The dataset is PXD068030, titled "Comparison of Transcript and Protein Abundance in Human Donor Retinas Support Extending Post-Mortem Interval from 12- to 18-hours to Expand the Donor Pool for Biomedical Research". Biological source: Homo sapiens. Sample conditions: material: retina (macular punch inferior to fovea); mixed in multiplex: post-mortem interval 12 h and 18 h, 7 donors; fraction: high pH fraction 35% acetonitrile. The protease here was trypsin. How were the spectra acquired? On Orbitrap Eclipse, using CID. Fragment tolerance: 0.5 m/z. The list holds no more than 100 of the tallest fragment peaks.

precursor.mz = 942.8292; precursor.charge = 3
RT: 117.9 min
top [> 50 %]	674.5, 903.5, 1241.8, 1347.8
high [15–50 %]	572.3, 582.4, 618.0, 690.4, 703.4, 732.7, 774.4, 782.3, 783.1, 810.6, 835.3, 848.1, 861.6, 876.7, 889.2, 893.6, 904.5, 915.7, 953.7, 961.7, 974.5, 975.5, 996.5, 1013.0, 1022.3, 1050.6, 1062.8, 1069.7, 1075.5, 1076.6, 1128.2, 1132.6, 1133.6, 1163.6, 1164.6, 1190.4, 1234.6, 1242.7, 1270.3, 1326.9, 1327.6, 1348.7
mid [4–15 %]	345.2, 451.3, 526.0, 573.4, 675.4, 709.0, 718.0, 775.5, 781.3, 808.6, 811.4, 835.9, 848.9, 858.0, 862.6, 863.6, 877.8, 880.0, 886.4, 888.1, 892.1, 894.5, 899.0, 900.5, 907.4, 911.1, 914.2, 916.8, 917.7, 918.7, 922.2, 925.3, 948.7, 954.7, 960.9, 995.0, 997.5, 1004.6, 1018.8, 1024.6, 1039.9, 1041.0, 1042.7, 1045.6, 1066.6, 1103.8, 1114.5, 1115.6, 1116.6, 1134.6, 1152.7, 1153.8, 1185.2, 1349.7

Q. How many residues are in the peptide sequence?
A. 23 residues.

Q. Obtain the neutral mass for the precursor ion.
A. 2825.466 Da, from (m/z − 1.00728) × 3.

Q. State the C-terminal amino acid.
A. Arginine, i.e. R.

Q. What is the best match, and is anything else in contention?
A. [TMTpro]-IC[Carbamidomethyl]NNMLLAISM[Oxidation]IGTAEAMNLGIR
Confidence in the match: very high

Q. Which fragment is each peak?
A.
| m/z | ion |
|---|---|
| 345.2 | y3 |
| 572.3 | y5 |
| 573.4 | y5 M+1 |
| 618.0 | b8^2+ |
| 674.5 | b9^2+ |
| 703.4 | y6 |
| 774.4 | y7 |
| 775.5 | y7 M+1 |
| 782.3 | b11-H2O^2+ |
| 848.1 | b12^2+ |
| 876.7 | b13^2+ |
| 889.2 | y17^2+ |
| 903.5 | y8 |
| 904.5 | y8 M+1 |
| 974.5 | y9 |
| 1050.6 | b6 |
| 1062.8 | b17^2+ |
| 1075.5 | y10 |
| 1076.6 | y10 M+1 |
| 1128.2 | b18^2+ |
| 1132.6 | y11 |
| 1133.6 | y11 M+1 |
| 1163.6 | b7 |
| 1164.6 | b7 M+1 |
| 1185.2 | b19^2+ |
| 1234.6 | b8 |
| 1241.8 | b20^2+ |
| 1270.3 | b21^2+ |
| 1326.9 | b22^2+ |
| 1347.8 | b9 |
| 1348.7 | b9 M+1 |